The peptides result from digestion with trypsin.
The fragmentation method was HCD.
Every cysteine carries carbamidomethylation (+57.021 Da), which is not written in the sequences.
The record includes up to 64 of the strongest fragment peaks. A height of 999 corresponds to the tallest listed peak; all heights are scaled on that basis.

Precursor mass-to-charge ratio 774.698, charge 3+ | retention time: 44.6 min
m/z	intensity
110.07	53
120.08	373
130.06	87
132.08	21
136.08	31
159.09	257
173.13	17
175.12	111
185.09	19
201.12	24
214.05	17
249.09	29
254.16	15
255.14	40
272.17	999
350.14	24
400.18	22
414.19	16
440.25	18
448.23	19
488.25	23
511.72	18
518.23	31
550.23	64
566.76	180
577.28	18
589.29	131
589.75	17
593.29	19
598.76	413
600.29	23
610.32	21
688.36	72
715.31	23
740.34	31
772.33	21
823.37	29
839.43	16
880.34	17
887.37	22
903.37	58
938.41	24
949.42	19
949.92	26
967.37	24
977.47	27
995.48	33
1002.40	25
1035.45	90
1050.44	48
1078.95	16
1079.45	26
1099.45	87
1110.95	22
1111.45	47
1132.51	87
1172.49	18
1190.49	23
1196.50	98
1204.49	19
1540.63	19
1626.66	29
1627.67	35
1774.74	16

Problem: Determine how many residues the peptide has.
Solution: 20 residues long.

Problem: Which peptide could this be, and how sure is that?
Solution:
1) LDGNPLTQSSLPPDM[Oxidation]YECLR 0.99

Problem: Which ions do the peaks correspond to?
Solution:
175.12: y1 +R
448.23: y3 +CL
577.28: y4 +E
740.34: y5 +Y
887.37: y6 +M[Oxidation]
1002.40: y7 +D
1099.45: y8 +P
550.23: y8 2+
1196.50: y9 +P
598.76: y9 2+
400.18: b4
610.32: b6 +PL
839.43: b8 +TQ
823.37: y6-CH4SO
938.41: y7-CH4SO
1035.45: y8-CH4SO
518.23: y8-CH4SO 2+
1132.51: y9-CH4SO
566.76: y9-CH4SO 2+
589.75: y9-H2O 2+
593.29: b6-NH3
995.48: b10-H2O
201.12: a2
440.25: internal-PLTQ
136.08: immonium Y